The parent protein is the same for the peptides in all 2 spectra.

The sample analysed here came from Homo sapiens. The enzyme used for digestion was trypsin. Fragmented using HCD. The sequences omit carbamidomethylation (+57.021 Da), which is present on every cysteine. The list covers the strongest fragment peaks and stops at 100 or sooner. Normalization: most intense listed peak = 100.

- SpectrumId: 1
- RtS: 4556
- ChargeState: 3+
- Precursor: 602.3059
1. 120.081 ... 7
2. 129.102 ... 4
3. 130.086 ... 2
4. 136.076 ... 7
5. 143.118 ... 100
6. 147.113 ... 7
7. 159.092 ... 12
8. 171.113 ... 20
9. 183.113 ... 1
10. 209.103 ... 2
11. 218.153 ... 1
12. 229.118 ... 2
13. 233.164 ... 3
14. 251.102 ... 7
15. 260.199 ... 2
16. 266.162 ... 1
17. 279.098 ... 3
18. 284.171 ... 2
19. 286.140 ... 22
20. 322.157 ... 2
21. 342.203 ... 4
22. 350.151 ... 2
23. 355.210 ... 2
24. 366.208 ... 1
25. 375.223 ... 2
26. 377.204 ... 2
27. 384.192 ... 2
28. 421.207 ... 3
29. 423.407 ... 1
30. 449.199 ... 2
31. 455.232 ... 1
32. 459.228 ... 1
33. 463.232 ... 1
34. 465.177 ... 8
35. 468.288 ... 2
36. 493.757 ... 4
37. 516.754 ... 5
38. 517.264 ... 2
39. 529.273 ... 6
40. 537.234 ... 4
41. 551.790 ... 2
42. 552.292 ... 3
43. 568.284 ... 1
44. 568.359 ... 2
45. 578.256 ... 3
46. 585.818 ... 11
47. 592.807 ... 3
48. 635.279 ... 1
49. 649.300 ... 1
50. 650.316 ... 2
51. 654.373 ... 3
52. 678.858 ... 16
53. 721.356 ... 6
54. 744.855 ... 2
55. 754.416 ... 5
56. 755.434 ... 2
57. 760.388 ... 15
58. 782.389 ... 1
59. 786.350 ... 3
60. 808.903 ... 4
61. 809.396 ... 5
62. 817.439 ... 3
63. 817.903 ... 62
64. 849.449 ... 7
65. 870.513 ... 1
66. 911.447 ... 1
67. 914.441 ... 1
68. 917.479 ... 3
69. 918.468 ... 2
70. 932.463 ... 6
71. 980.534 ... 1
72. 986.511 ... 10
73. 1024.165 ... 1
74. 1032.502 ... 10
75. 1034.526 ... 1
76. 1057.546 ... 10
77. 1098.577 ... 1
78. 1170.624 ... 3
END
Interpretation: GIDYWLAHKALCTEK
Estimated confidence: 0.99
Lower-ranked matches: -
Assigned peaks: 147.113 -> y1, 377.204 -> y3, 537.234 -> y4, 650.316 -> y5, 721.356 -> y6, 849.449 -> y7, 986.511 -> y8, 493.757 -> y8^2, 1057.546 -> y9, 529.273 -> y9^2, 1170.624 -> y10, 585.818 -> y10^2, 678.858 -> y11^2, 760.388 -> y12^2, 817.903 -> y13^2, 171.113 -> b2, 286.140 -> b3, 449.199 -> b4, 635.279 -> b5, 129.102 -> y1-18, 130.086 -> y1-17, 808.903 -> y13-18^2, 809.396 -> y13-17^2, 143.118 -> a2, 421.207 -> a4, 209.103 -> internal AH, 229.118 -> internal ID, 251.102 -> internal DY-28, 266.162 -> internal HK, 279.098 -> internal DY, 322.157 -> internal YW-28, 350.151 -> internal YW, 463.232 -> internal YWL, 465.177 -> internal DYW, 578.256 -> internal IDYW, 136.076 -> imm Y, 159.092 -> imm W

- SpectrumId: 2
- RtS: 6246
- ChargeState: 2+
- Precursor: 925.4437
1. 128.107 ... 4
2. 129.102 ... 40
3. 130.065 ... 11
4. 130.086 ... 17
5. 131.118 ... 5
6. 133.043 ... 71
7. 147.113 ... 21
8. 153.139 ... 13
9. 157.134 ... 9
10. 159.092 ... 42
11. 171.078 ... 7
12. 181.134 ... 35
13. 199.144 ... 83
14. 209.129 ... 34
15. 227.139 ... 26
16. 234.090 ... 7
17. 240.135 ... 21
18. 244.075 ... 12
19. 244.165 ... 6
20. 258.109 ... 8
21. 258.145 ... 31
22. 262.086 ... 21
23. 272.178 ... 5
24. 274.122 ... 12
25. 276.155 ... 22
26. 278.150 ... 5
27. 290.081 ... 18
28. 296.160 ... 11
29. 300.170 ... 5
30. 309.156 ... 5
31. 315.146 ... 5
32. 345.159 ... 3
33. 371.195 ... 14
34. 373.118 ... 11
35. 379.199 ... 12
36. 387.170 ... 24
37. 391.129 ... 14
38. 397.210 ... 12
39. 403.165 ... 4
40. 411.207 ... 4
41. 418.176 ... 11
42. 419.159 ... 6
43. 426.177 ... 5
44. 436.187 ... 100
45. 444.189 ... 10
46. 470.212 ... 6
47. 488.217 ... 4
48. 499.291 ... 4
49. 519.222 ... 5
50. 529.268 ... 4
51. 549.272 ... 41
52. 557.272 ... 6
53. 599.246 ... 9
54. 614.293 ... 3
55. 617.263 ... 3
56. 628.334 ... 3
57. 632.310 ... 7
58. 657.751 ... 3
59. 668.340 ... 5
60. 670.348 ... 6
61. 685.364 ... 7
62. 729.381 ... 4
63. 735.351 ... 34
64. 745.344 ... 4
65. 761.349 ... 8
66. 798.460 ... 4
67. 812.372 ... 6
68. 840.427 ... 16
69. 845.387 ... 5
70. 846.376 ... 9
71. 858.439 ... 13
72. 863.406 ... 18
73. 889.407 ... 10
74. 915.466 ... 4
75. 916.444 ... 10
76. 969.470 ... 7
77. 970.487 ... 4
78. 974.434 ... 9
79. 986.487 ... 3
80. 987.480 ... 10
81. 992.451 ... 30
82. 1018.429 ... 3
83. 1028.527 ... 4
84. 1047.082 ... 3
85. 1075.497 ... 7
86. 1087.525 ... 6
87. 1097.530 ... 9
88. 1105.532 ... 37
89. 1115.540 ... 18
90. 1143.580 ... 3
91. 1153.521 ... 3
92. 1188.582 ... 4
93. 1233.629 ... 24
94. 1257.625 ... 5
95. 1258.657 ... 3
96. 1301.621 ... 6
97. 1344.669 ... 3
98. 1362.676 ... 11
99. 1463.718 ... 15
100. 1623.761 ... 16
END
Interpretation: [+42.0106]-ALCTEKLEQWLCEK
Estimated confidence: 0.99
Lower-ranked matches: -
Assigned peaks: 147.113 -> y1, 276.155 -> y2, 436.187 -> y3, 549.272 -> y4, 735.351 -> y5, 863.406 -> y6, 992.451 -> y7, 1105.532 -> y8, 1233.629 -> y9, 1362.676 -> y10, 1463.718 -> y11, 1623.761 -> y12, 812.372 -> y12^2, 227.139 -> b2, 387.170 -> b3, 488.217 -> b4, 617.263 -> b5, 858.439 -> b7, 987.480 -> b8, 1115.540 -> b9, 1301.621 -> b10, 129.102 -> y1-18, 130.086 -> y1-17, 258.145 -> y2-18, 418.176 -> y3-18, 419.159 -> y3-17, 846.376 -> y6-17, 974.434 -> y7-18, 1087.525 -> y8-18, 1344.669 -> y10-18, 209.129 -> b2-18, 470.212 -> b4-18, 599.246 -> b5-18, 840.427 -> b7-18, 969.470 -> b8-18, 1097.530 -> b9-18, 199.144 -> a2, 916.444 -> prec-18^2, 234.090 -> internal CT-28, 244.075 -> internal CT-18, 258.109 -> internal EQ, 262.086 -> internal CT, 272.178 -> internal WL-28, 274.122 -> internal LC, 290.081 -> internal CE, 300.170 -> internal WL, 315.146 -> internal QW, 371.195 -> internal LEQ, 373.118 -> internal CTE-18, 391.129 -> internal CTE, 403.165 -> internal LCE, 426.177 -> internal EQW-18, 444.189 -> internal EQW, 499.291 -> internal KLEQ, 519.222 -> internal CTEK, 557.272 -> internal LEQW, 133.043 -> imm C(cam), 159.092 -> imm W

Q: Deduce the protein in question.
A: Alpha-lactalbumin (LALBA, P00709).

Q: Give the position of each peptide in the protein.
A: GIDYWLAHKALCTEK (119-133), ALCTEKLEQWLCEK (128-141).

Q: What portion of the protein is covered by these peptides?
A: 16% (23 of 142 residues).